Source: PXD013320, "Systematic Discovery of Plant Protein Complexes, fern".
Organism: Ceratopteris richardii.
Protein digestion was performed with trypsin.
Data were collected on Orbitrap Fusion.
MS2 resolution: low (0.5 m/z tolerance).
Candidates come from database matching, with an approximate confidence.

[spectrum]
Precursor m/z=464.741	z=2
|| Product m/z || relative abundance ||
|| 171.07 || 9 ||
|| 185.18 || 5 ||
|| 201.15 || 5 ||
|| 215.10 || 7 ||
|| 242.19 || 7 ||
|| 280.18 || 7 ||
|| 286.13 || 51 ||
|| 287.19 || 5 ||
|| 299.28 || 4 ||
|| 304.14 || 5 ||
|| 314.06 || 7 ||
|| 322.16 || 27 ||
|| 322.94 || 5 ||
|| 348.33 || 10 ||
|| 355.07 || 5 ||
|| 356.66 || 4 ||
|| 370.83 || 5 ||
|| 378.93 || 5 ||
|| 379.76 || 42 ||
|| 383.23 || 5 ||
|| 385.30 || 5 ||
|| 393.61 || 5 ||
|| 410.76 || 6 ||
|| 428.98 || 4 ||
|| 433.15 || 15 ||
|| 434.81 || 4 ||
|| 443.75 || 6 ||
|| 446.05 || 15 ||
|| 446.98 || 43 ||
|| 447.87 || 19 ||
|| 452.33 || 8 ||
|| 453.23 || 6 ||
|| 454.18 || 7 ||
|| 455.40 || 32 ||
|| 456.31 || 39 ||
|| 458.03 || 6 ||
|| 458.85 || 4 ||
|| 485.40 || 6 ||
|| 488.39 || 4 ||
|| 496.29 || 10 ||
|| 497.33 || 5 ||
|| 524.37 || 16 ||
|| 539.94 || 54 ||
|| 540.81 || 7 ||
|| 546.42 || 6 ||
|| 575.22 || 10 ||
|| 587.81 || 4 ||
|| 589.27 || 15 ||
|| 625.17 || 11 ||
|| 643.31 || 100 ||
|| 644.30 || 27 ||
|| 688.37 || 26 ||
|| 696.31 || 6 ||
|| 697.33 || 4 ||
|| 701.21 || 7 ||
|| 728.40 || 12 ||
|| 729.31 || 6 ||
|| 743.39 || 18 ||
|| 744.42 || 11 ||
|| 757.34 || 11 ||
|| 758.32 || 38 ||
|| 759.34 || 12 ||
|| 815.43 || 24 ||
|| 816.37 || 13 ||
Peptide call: LGDPIEER
Assignment confidence: 99%
Modified residues: none; Formula: C39H65N11O15; Matched intensity: 45%; Observed mass: 927.467 Da; Order not fixed by the main ion series: E7-R8
Annotated peaks: 171.07 -> b2 | 286.13 -> b3 | 304.14 -> y2 | 322.16 -> y5 2+ | 379.76 -> y6 2+ | 383.23 -> b4 | 433.15 -> y3 | 455.40 -> precursor-H2O 2+ | 496.29 -> b5 | 643.31 -> y5 | 644.30 -> y5 13C | 758.32 -> y6 | 759.34 -> y6 13C | 815.43 -> y7 | 816.37 -> y7 13C